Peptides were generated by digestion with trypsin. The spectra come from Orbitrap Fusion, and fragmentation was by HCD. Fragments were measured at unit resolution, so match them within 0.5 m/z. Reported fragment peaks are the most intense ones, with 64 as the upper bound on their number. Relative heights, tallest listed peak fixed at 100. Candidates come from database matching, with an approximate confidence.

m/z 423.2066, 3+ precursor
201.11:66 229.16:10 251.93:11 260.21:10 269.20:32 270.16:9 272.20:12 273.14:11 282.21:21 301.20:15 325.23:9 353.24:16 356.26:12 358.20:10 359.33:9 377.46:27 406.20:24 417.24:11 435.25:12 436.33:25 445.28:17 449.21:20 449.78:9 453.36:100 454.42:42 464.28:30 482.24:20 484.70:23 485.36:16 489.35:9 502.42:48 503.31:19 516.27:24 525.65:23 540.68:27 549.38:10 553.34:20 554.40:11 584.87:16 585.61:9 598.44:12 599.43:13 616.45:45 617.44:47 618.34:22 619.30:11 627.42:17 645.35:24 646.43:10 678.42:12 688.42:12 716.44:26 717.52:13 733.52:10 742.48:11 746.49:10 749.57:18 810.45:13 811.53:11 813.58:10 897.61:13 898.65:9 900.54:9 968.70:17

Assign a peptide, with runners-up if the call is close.
VAEASGHYPSLH
Posterior probability: 99%
Also possible: none in contention

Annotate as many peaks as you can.
y2 = 269.20 | y3 = 356.26 | y4 = 453.36 | y5 = 616.45 | y6++ = 377.46 | y7 = 810.45 | y8 = 897.61 | y9 = 968.70 | y10++ = 549.38 | y11++ = 584.87 | y5-H2O = 598.44 | b3-H2O = 282.21 | b4-H2O = 353.24 | a3 = 272.20 | y4 13C = 454.42 | y8 13C = 898.65

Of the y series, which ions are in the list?
y2, y3, y4, y5, y6, y7, y8, y9, y10 and y11.

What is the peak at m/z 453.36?
At m/z 453.36 the ion is y4, which denotes the last 4 residues (PSLH), charge 1+.